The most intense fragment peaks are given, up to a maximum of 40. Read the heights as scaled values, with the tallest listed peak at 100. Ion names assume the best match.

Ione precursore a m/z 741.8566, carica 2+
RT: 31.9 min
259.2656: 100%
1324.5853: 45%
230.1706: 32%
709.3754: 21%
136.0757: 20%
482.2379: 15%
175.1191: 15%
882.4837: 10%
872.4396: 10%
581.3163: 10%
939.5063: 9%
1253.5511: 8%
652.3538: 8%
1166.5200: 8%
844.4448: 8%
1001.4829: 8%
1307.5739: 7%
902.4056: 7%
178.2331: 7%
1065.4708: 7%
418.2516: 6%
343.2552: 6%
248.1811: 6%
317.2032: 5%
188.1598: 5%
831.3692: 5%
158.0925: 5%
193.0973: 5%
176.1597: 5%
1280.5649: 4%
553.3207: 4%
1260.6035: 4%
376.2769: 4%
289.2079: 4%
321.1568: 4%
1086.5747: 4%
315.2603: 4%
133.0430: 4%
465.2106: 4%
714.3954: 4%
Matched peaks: 175.1191 = y1+, 482.2379 = y4+, 831.3692 = y7+, 902.4056 = y8+, 1065.4708 = y9+, 1166.5200 = y10+, 317.2032 = b1+, 418.2516 = b2+, 581.3163 = b3+, 652.3538 = b4+, 709.3754 = b5+, 872.4396 = b6+, 1001.4829 = b7+, 158.0925 = y1-NH3+, 321.1568 = y2-NH3+, 465.2106 = y4-NH3+, 289.2079 = a1+, 553.3207 = a3+, 844.4448 = a6+, 136.0757 = imm. Y, 230.1706 = intact tag
Match: [+229.1629]-STYAGYESGYR
Conf.: 0.99
Modifications: a TMT 6/10/11-plex tag on the N-terminus; Precursor mass error: -0.2 ppm; Explained intensity: 46%; Bond coverage: 8 of 10; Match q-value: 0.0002; Protein: HTH-type transcriptional regulator AnsR (ansR, Q07683); Precursor neutral mass: 1481.699 Da

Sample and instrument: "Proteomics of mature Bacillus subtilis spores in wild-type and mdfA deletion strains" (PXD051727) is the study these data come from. Sampled organism(s): Bacillus subtilis PY79. Enzymatic digestion was performed using trypsin. For these measurements the instrument was Orbitrap Fusion.